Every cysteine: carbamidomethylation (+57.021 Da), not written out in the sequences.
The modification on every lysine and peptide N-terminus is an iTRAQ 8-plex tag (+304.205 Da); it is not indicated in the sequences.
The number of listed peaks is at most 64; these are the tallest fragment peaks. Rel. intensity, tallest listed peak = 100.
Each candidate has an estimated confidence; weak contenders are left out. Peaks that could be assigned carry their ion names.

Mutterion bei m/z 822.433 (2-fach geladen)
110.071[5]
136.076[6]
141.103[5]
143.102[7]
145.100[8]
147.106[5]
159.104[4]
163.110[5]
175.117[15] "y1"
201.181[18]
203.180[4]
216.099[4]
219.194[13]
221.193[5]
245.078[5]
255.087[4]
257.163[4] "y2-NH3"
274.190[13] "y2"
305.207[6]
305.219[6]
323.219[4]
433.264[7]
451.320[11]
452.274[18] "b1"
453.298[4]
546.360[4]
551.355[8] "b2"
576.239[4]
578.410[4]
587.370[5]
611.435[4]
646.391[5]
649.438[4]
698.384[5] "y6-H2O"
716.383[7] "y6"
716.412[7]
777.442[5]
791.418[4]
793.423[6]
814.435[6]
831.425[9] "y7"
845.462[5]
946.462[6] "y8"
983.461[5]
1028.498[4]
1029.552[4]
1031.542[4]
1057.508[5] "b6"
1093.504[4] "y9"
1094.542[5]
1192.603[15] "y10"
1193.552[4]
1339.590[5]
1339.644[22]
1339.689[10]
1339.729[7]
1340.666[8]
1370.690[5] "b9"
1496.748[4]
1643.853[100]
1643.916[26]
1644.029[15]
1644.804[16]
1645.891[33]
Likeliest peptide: FVFDDEALEVR
How sure: 0.99
Modified residues: only the fixed ones
Elemental formula: C68[13C]7H114N17[15N]O23
Source protein: DUF3119 family protein (Ahy_B03g065636, A0A445A216)
Species: Arachis hypogaea

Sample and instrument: The sample material stems from Arachis hypogaea. The proteins had been digested by trypsin. Instrument of acquisition: TripleTOF 5600.